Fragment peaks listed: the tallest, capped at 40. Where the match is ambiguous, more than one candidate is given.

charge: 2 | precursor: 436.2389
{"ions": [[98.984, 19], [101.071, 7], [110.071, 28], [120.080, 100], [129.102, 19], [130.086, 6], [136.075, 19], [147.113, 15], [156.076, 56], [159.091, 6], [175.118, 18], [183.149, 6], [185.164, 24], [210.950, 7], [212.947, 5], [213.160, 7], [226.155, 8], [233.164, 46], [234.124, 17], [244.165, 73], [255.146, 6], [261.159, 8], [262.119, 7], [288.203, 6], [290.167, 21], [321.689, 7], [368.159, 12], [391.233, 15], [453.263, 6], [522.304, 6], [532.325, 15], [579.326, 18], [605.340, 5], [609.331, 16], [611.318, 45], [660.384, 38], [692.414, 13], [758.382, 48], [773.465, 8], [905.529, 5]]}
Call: IFGYFPK, probability 99%
PTMs: none; Elemental formula: C46H62N8O9; Calculated mass: 870.4640 Da; Intensity explained: 52%; Precursor neutral mass: 870.463 Da
Marked peaks: 120.080 = imm. F | 129.102 = y(1)-H2O | 130.086 = y(1)-NH3 | 136.075 = imm. Y | 147.113 = y(1) | 226.155 = y(2)-H2O | 233.164 = a(2) | 244.165 = y(2) | 261.159 = b(2) | 368.159 = int FGY | 391.233 = y(3) | 611.318 = y(5) | 758.382 = y(6)

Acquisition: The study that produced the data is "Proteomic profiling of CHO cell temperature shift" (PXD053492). This one is from Cricetulus griseus. Protease used: trypsin. Spectra were acquired by HCD fragmentation; the instrument was Orbitrap Eclipse.